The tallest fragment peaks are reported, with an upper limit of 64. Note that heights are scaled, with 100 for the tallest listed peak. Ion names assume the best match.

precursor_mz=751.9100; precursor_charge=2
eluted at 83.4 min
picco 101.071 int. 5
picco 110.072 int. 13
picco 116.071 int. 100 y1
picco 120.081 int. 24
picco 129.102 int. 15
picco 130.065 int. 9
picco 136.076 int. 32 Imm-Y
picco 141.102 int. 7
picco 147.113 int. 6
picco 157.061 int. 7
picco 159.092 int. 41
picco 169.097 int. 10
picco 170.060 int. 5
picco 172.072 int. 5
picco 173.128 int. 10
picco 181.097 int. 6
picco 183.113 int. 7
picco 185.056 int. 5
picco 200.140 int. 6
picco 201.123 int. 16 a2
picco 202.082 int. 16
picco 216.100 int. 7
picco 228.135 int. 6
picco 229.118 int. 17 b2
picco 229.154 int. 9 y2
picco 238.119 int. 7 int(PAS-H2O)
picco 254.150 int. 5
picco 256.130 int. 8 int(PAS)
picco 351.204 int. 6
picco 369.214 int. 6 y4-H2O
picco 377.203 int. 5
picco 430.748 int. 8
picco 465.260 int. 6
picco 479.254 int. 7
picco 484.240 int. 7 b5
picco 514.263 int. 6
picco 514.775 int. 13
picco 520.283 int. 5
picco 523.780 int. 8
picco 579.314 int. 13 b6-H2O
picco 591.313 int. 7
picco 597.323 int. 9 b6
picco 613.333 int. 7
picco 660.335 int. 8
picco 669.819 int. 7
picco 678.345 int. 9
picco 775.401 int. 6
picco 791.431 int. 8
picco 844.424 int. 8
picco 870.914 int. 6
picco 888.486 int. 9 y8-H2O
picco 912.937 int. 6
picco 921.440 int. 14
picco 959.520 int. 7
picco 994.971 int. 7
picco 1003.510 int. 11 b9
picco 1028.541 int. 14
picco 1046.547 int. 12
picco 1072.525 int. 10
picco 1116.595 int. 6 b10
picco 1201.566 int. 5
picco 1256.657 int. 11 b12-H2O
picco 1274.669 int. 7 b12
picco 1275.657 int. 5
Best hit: LDPASIKDYLASIP [99%]
Modifications: none
Calculated monoisotopic mass: 1501.8028 Da
Precursor error: +1.8 ppm
Matched intensity: 39%
Bond coverage: 7 of 13
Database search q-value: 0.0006
Protein: Proteasome subunit alpha type-2 (Prosalpha2, P40301)
Protein positions: 221-234
Observed mass: 1501.805 Da
Order taken from the database: L1-D2, P3-S5, K7-Y9, A11-S12

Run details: Organism of origin: Drosophila melanogaster. The peptides result from digestion with trypsin. Spectra were recorded on Q Exactive using HCD fragmentation.